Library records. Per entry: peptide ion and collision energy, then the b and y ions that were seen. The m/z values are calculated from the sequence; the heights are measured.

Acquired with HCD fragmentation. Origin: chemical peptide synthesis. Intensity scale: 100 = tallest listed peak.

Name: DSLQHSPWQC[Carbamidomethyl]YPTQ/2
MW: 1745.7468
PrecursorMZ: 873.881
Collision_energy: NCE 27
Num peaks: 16
147.08 24 y1
248.12 12 y2
345.18 100 y3
508.24 16 y4
540.25 3 b9^2
581.27 5 b5
620.26 7 b10^2
668.30 22 b6
701.80 5 b11^2
750.32 1 b12^2
765.35 1 b7
796.33 3 y6
951.43 8 b8
1079.49 15 b9
1239.52 11 b10
1402.58 29 b11

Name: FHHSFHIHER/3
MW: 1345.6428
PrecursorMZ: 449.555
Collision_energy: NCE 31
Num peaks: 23
175.12 24 y1
221.11 14 y3^2
277.66 13 y4^2
285.13 81 b2
304.16 13 y2
346.19 24 y5^2
397.18 14 b6^2
419.72 5 y6^2
422.19 9 b3
441.22 80 y3
453.72 1 b7^2
463.24 33 y7^2
509.23 11 b4
531.77 100 y8^2
554.30 50 y4
600.29 7 y9^2
656.29 4 b5
691.36 25 y5
793.35 9 b6
838.43 25 y6
906.44 3 b7
925.46 31 y7
1062.52 1 y8

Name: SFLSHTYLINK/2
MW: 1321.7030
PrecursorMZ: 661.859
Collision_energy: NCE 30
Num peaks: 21
147.11 90 y1
235.11 90 b2
261.16 100 y2
348.19 15 b3
374.24 23 y3
435.22 8 b4
444.75 20 y7^2
487.32 12 y4
488.27 40 y8^2
544.81 58 y9^2
572.28 20 b5
618.34 17 y10^2
650.39 16 y5
673.33 18 b6
751.43 38 y6
836.39 29 b7
888.49 35 y7
949.48 56 b8
975.53 54 y8
1062.56 27 b9
1088.61 18 y9